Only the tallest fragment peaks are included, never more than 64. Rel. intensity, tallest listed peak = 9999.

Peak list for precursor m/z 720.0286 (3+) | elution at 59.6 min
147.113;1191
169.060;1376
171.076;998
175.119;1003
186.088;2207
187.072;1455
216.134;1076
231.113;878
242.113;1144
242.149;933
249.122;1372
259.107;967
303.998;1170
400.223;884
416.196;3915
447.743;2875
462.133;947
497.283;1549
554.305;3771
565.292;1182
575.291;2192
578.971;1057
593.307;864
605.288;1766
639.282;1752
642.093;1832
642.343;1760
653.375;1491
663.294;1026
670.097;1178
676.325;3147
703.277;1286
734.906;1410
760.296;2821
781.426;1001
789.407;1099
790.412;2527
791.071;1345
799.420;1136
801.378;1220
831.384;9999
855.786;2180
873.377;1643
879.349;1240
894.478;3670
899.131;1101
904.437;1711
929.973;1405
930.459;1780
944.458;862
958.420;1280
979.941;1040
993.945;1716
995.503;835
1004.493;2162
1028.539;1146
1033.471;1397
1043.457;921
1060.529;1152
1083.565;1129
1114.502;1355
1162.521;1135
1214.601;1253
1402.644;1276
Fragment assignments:
y1: 147.113
y5: 605.288
y7: 831.384
y7++: 416.196
y8: 944.458
y12: 1402.644
y17++: 929.973
b2: 187.072
b11: 1083.565
b12: 1214.601
b2-H2O: 169.060
IGA internal: 242.149
Rank 1: GEIGALSKPETMLPESENQK - 0.90
Modified residues: none; Elemental formula: C91H152N24O34S; Calculated mass: 2157.0623 Da; Error: +0.8 ppm; Cleavages seen: 8 of 19; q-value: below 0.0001; Protein: non-specific serine/threonine protein kinase (SLK, G3X696); Position in protein: 730-749; Taxon: Bos taurus; Measured neutral mass: 2157.064 Da; Order taken from the database: G1-E2, G4-K8, P9-T11, P14-E15, S16-Q19
Further peaks fit a co-eluting peptide: EFEEDLTGIDDR (2+), giving y1 175.119, y6 676.325, y7 789.407, y8 904.437, y10 1162.521

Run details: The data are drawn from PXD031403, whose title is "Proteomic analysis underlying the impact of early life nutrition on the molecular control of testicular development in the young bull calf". Biological source: Bos taurus. Experimental condition: material: testes parenchyma. The proteins underwent trypsin digestion. Acquisition: HCD on Q Exactive.